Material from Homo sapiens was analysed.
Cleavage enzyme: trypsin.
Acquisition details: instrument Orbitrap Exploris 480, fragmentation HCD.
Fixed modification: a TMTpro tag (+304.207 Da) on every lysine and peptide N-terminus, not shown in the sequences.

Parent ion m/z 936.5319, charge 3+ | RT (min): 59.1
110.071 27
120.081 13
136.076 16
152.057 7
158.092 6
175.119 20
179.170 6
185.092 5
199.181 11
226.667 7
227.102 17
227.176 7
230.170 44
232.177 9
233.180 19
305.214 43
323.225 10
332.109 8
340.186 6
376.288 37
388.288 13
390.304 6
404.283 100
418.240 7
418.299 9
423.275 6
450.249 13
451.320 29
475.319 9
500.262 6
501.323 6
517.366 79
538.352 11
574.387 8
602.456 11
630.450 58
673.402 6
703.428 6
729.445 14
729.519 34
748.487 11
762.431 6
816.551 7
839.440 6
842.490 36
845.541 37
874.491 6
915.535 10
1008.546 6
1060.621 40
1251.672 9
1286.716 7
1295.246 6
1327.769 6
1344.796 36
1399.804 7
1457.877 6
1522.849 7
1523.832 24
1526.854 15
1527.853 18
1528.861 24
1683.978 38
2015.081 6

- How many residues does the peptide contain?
  It contains 19 residues.

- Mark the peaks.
  451.320: y1, 538.352: y2, 748.487: y4, 845.541: y5, 423.275: y5^2, 501.323: y6^2, 874.491: y12^2, 404.283: b1, 517.366: b2, 630.450: b3, 729.519: b4, 816.551: b5, 1060.621: b7, 1286.716: b9, 1399.804: b10, 1344.796: y9-CH4SO, 1457.877: y10-CH4SO, 1683.978: y12-CH4SO, 842.490: y12-CH4SO^2, 2015.081: y15-CH4SO, 376.288: a1, 602.456: a3, 199.181: internal LI-CO, 227.102: internal PE, 227.176: internal LI, 332.109: internal SED, 340.186: internal PEL, 136.076: immonium Y, 305.214: tag ion

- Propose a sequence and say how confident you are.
  VLIVSEDPELPYM(ox)RPPLSK
Probability: 0.99

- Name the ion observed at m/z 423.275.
  Peak m/z 423.275 -> y5^2: the last 5 residues (PPLSK), charge 2+.

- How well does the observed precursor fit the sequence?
  A theoretical m/z of 936.5339 puts the error at -2.2 ppm.